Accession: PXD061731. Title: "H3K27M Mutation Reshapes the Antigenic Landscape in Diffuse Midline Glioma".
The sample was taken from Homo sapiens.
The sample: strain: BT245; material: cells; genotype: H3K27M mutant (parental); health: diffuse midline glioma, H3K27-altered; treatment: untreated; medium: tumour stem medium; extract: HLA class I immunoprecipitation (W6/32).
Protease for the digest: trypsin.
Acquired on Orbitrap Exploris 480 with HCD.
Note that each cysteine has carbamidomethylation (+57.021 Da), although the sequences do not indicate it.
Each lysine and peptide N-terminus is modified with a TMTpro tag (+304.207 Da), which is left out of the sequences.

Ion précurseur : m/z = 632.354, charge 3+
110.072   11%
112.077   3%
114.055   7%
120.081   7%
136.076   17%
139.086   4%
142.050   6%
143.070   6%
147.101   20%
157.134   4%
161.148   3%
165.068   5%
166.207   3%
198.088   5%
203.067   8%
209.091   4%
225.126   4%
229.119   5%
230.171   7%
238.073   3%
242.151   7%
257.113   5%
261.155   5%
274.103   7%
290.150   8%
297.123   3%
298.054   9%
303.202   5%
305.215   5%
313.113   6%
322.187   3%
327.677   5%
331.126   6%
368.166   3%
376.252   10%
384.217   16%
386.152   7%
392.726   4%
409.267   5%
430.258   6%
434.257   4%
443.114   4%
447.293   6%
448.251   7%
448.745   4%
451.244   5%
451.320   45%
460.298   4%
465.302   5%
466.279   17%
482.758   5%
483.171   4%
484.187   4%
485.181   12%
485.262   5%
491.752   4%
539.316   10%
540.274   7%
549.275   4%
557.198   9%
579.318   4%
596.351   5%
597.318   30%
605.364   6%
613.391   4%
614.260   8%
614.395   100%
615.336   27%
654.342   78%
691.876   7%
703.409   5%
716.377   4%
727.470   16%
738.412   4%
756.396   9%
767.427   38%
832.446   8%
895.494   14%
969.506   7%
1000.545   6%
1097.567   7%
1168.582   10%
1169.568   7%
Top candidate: AYDLQSDAIYK, probability 0.50 or AYDLQSDALYK, probability 0.50
These differ only by I and L, which have the same mass.
Peak labels, taking the likeliest candidate: y1 (451.320) | y3 (727.470) | b1 (376.252) | b2 (539.316) | b3 (654.342) | b4 (767.427) | b5 (895.494) | b8 (1168.582) | int SD (203.067) | int DL (229.119) | int LQ (242.151) | int SDA (274.103) | int QSD-H2O (313.113) | int QSD (331.126) | immonium Y (136.076) | cleaved tag (305.215) | b8 iso1 (1169.568)